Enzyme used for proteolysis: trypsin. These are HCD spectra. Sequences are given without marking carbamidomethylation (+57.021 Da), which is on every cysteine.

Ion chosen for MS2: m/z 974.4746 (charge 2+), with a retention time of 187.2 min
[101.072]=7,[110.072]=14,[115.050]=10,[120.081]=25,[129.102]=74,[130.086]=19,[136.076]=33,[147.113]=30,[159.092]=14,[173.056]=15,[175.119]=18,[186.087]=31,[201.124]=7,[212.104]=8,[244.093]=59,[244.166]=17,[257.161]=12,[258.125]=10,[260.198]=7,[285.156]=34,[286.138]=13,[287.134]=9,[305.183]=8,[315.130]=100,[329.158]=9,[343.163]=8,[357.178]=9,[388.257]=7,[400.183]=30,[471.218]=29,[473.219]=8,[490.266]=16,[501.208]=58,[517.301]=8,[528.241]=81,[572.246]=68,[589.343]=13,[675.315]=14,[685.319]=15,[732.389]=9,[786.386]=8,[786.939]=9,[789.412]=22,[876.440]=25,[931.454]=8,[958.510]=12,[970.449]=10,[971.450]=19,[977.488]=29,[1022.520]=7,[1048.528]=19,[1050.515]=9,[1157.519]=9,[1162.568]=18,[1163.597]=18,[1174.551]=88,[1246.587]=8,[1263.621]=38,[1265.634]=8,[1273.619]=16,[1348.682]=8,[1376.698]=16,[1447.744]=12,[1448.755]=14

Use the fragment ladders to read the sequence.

The neutral mass is 1946.935 Da for the 2+ precursor at m/z 974.4746.

y series (read from the C-terminus; start 19.018, water plus a proton):
y1 147.113: +128.095 = K
y2 260.198: +113.085 = L/I
y3 388.257: +128.059 = Q
y4 517.301: +129.044 = E
y ion 732.389: +215.088 = a gap, perhaps N + T, or Q + S
y ion 789.412: +57.023 = G
y ion 876.440: +87.028 = S
y ion 977.488: +101.048 = T
y ion 1048.528: +71.040 = A
y ion 1162.568: +114.040 = N
y ion 1263.621: +101.053 = T
y ion 1376.698: +113.077 = L/I
y ion 1447.744: +71.046 = A
From the last y ion to the intact peptide (MH+): 500.20 = a gap (residues unknown)

Here is the b series, read from the N-terminus and starting from a proton (1.007):
b ion 173.056: +172.049 = a gap, perhaps D + G
b ion 244.093: +71.037 = A
b ion 315.130: +71.037 = A
b ion 501.208: +186.078 = W
b ion 572.246: +71.038 = A
b ion 786.386: +214.140 = a gap, perhaps L/I + T
b ion 971.450: +185.064 = a gap, perhaps A + N, or G + Q

Combined: [gap 172.049]AAWALTNATSG[gap 215.088]EQLK. These steps give only the mass of each gap. Each L may be isoleucine.

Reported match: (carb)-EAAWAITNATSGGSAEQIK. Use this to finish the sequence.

(carb)-E accounts for the 172.049 gap (calc. 172.048).
GSA accounts for the 215.088 gap (calc. 215.091).
Whole peptide: calculated 1946.933 Da, measured 1946.935.

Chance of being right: 99%
Peak identities: y_1 at 147.113, y_2 at 260.198, y_3 at 388.257, y_4 at 517.301, y_7 at 732.389, y_8 at 789.412, y_9 at 876.440, y_10 at 977.488, y_11 at 1048.528, y_12 at 1162.568, y_13 at 1263.621, y_14 at 1376.698, y_15 at 1447.744, b_1 at 173.056, b_2 at 244.093, b_3 at 315.130, b_4 at 501.208, b_5 at 572.246, b_7 at 786.386, b_9 at 971.450, y_1-H2O at 129.102, y_1-NH3 at 130.086, y_13-NH3 at 1246.587, a_3 at 287.134, internal GG at 115.050, internal NA at 186.087, internal AW at 258.125, internal AAW at 329.158, immonium Q at 101.072, immonium W at 159.092, y_15 isotope at 1448.755